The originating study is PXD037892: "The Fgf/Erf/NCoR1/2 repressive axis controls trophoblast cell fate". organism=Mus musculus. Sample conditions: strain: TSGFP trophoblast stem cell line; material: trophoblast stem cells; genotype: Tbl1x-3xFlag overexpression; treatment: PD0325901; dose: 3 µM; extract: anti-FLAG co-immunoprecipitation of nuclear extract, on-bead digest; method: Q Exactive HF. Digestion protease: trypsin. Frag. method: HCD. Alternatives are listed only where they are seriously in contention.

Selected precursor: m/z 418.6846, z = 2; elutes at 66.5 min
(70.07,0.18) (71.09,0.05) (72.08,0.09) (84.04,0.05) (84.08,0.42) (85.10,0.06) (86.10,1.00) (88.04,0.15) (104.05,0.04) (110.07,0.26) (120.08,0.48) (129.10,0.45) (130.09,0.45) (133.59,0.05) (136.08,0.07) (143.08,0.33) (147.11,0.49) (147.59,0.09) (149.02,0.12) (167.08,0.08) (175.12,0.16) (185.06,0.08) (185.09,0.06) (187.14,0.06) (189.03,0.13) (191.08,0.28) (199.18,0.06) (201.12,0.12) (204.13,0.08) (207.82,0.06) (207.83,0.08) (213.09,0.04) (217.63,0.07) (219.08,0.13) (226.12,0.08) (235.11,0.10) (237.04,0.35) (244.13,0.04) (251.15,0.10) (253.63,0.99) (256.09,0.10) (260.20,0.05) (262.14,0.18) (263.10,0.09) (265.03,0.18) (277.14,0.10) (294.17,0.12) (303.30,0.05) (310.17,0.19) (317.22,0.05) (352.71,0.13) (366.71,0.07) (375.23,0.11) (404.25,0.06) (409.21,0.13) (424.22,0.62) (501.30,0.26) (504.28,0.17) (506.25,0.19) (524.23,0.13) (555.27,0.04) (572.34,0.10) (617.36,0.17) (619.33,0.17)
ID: DC(mmts)APSLGK, 99%
Modifications: methylthio (MMTS) blocking on C2; Precursor mass error: -2.6 ppm; From protein: 28S rRNA (cytosine-C(5))-methyltransferase (Nop2, Q922K7); Position in protein: 723-730
Peak annotations:
70.07	Imm-P
84.08	Imm-K-NH3
86.10	Imm-L/I
88.04	a1
129.10	y1-H2O
130.09	y1-NH3
147.11	y1
204.13	y2
237.04	a2
251.15	y5^2+
265.03	b2
317.22	y3
404.25	y4
501.30	y5
572.34	y6
Further peaks fit a co-eluting peptide: HRPDLIDFDK, 3+, precursor 419.22. Ions: y2 262.14, b2 294.17, y3 409.21, b4 506.25, y4 524.23, b5 619.33